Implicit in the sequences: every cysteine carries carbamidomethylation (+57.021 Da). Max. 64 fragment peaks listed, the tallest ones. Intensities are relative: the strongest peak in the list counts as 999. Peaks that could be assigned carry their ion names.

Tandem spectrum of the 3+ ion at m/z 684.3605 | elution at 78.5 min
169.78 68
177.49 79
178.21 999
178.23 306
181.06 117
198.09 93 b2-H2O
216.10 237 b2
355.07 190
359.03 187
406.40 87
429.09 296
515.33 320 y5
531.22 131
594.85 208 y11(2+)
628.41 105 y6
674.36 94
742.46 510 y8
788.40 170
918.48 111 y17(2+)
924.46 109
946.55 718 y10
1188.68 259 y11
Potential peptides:
#1 SQEGSQFVK(gg)GFGGIGGILR [good, 90%]
Theoretical neutral mass: 2050.0596 Da | Error: +0.0 ppm | Bonds covered: 6 of 18 | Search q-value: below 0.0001 | Protein's organism: Homo sapiens

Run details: The material is from Homo sapiens. Sample conditions: strain: HEK293T; material: cells; genotype: mysterin RING finger mutant (H4014N) overexpression; extract: K-ε-GG ubiquitin remnant peptide enrichment. The peptides result from digestion with trypsin. The fragmentation method was HCD, and the measurements were made on Orbitrap Fusion Lumos.